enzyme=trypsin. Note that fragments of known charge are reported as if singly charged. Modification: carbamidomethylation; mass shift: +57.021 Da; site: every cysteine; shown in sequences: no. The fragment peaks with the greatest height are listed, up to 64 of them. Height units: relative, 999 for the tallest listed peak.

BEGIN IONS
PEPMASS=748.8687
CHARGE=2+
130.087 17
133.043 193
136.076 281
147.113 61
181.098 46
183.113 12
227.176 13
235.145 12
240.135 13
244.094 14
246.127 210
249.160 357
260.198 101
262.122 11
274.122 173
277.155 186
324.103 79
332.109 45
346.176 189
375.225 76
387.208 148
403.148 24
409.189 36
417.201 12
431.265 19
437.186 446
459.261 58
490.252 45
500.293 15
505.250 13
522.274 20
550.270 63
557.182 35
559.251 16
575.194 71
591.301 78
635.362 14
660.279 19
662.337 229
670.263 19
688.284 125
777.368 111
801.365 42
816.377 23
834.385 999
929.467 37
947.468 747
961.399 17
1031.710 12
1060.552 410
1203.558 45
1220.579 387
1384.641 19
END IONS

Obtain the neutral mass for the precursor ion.
1495.723 Da, where the mass equals 2 times (m/z − 1.00728).

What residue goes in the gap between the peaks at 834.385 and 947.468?
A difference of 113.083 is observed; it matches leucine or isoleucine (L/I), residue mass 113.084.

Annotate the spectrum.
147.113: y1, 260.198: y2, 375.225: y3, 490.252: y4, 591.301: y5, 662.337: y6, 777.368: y7, 834.385: y8, 947.468: y9, 1060.552: y10, 1220.579: y11, 277.155: b2, 437.186: b3, 550.270: b4, 130.087: y1-NH3, 816.377: y8-H2O, 929.467: y9-H2O, 1203.558: y11-NH3, 249.160: a2, 409.189: a3, 522.274: a4, 227.176: internal LL, 244.094: internal GDA, 246.127: internal CL-CO, 274.122: internal CL, 324.103: internal YC, 332.109: internal TDD, 387.208: internal CLL, 403.148: internal DATD, 133.043: imm. C(cam), 136.076: imm. Y

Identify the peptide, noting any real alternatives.
LYCLLGDATDDIK
Confidence: 0.99

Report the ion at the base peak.
m/z 834.385 is due to y8, that is, the last 8 residues (GDATDDIK), charge 1+.

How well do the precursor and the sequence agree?
The error is 0.0 ppm relative to the theoretical m/z of 748.8687.